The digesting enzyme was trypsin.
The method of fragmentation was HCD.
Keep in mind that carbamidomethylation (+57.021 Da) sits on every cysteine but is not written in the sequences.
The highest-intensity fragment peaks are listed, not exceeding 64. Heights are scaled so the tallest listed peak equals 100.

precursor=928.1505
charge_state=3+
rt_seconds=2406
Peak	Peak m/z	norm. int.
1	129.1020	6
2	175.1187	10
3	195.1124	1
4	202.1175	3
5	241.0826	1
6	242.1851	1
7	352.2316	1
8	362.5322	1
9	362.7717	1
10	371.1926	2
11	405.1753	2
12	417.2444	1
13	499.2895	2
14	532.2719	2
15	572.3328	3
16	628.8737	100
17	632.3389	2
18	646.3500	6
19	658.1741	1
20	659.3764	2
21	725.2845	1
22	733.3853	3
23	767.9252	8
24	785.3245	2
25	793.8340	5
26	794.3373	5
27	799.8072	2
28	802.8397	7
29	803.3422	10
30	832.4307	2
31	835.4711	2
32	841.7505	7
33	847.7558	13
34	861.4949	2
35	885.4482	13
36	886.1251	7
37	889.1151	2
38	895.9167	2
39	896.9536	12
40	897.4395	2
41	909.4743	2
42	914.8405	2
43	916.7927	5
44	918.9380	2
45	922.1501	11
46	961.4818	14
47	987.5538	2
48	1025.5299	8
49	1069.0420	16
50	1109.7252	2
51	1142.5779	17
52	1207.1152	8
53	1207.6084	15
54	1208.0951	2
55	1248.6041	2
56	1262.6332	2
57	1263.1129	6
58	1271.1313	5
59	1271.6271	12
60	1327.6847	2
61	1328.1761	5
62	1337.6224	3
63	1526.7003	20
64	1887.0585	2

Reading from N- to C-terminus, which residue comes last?
R (arginine).

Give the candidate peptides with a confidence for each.
#1 KLQEFSKEEEYDIRTQVSAVVQR | very high, 99%

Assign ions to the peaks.
175.1187 = y1, 242.1851 = b2, 352.2316 = b3-H2O, 371.1926 = internal LQE, 405.1753 = internal QEF, 499.2895 = b4, 572.3328 = y10²⁺, 628.8737 = y11²⁺, 646.3500 = b5, 659.3764 = y6, 733.3853 = b6, 767.9252 = y13²⁺, 832.4307 = y14²⁺, 847.7558 = y21³⁺, 861.4949 = b7, 885.4482 = y22³⁺, 896.9536 = y15²⁺, 922.1501 = p-H2O³⁺, 961.4818 = y16²⁺, 987.5538 = y9, 1025.5299 = y17²⁺, 1069.0420 = y18²⁺, 1142.5779 = y19²⁺, 1207.1152 = y20²⁺, 1207.6084 = y20²⁺ 13C, 1248.6041 = b10, 1262.6332 = y21-NH3²⁺, 1271.1313 = y21²⁺, 1271.6271 = y21²⁺ 13C, 1327.6847 = y22²⁺, 1328.1761 = y22²⁺ 13C, 1526.7003 = b12